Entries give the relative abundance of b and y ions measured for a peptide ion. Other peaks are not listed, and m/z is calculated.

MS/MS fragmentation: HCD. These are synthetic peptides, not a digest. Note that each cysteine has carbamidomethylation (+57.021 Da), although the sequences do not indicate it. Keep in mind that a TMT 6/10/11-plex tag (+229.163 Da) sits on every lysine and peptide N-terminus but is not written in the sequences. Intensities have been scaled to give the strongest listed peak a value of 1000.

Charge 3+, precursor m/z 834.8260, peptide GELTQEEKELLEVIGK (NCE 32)
287.192 (44) (b1)
376.276 (311) (y1)
416.234 (133) (b2)
433.297 (556) (y2)
529.318 (89) (b3)
546.381 (422) (y3)
630.366 (67) (b4)
645.450 (333) (y4)
687.387 (222) (b8++)
743.984 (222) (y9++)
751.909 (533) (b9++)
758.425 (111) (b5)
774.492 (355) (y5)
808.451 (733) (b10++)
864.993 (733) (b11++)
873.027 (89) (y11++)
929.514 (1000) (b12++)
937.056 (89) (y12++)
979.048 (689) (b13++)
987.580 (156) (y13++)
1000.660 (156) (y7)
1016.510 (89) (b7)
1035.590 (444) (b14++)
1044.122 (156) (y14++)
1064.101 (156) (b15++)
1129.703 (89) (y8)

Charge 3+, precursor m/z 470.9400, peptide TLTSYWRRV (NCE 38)
274.187 (200) (y2)
308.688 (50) (y4++)
331.218 (825) (b1)
390.219 (50) (y5++)
433.735 (75) (y6++)
444.302 (1000) (b2)
484.259 (100) (y7++)
540.801 (175) (y8++)
545.350 (500) (b3)
569.316 (225) (b7++)
616.368 (50) (y4)
632.382 (550) (b4)
795.445 (75) (b5)
967.511 (25) (y7)

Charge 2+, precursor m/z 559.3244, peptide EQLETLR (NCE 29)
175.119 (1000) (y1)
288.203 (40) (y2)
359.213 (320) (b1)
389.251 (620) (y3)
487.271 (210) (b2)
600.355 (290) (b3)
631.377 (160) (y5)
729.398 (970) (b4)
759.436 (320) (y6)
830.446 (690) (b5)
943.530 (630) (b6)

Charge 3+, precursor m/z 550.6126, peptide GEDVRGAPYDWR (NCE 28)
175.119 (100) (y1)
361.198 (1000) (y2)
368.674 (20) (y5++)
393.719 (30) (b5++)
416.234 (40) (b2)
457.748 (20) (b7++)
506.275 (20) (b8++)
531.261 (750) (b3)
560.288 (620) (y9++)
587.806 (20) (b9++)
630.330 (20) (b4)
645.320 (890) (b10++)
736.341 (50) (y5)
738.359 (20) (b11++)
807.378 (10) (y6)
864.400 (70) (y7)

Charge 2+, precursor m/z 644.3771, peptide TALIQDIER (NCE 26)
175.119 (480) (y1)
304.162 (40) (y2)
331.218 (180) (b1)
402.255 (130) (b2)
417.246 (960) (y3)
515.339 (210) (b3)
532.273 (50) (y4)
628.423 (250) (b4)
660.331 (70) (y5)
756.482 (130) (b5)
773.415 (110) (y6)
871.509 (1000) (b6)
886.499 (130) (y7)
957.536 (220) (y8)
984.593 (150) (b7)
1113.635 (340) (b8)

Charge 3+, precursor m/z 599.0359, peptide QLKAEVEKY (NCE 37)
182.081 (40) (y1)
358.229 (810) (b1)
414.789 (360) (b3++)
450.308 (230) (b4++)
471.313 (320) (b2)
514.829 (1000) (b5++)
539.339 (620) (y2)
564.363 (310) (b6++)
628.884 (580) (b7++)
662.897 (360) (y7++)
668.382 (620) (y3)
719.440 (860) (y8++)
767.450 (680) (y4)
828.571 (120) (b3)
896.493 (340) (y5)
899.608 (80) (b4)
967.530 (670) (y6)
1028.651 (240) (b5)
1127.719 (130) (b6)
1256.761 (190) (b7)